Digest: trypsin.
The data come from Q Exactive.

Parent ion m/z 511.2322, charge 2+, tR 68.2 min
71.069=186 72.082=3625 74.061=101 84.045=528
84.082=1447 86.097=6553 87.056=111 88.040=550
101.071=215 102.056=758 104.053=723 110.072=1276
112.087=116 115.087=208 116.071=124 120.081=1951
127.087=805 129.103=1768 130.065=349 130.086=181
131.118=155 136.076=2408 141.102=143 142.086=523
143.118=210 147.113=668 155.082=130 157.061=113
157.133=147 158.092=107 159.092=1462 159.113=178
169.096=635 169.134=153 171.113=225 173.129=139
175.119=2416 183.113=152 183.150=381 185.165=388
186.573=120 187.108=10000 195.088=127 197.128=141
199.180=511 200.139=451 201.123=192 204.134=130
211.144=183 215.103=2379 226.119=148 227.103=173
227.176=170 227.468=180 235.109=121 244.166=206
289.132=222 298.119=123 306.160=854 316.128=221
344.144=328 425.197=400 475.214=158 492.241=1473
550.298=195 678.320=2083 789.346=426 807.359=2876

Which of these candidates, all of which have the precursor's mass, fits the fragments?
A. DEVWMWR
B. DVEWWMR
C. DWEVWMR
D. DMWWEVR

Result: B, DVEWWMR. b and y ions that find a matching peak: 4 for A, 7 for B, 3 for C and 1 for D.

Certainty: 0.99
Peak identities: 72.08 (immonium V) | 84.05 (immonium E-18) | 88.04 (a1) | 102.06 (immonium E) | 104.05 (immonium M) | 112.09 (immonium R-17) | 158.09 (y1-17) | 159.09 (immonium W) | 175.12 (y1) | 187.11 (a2) | 215.10 (b2) | 289.13 (y2-17) | 298.12 (internal-EW-18) | 306.16 (y2) | 316.13 (internal-EW) | 344.14 (b3) | 475.21 (y3-17) | 492.24 (y3) | 678.32 (y4) | 789.35 (y5-18) | 807.36 (y5)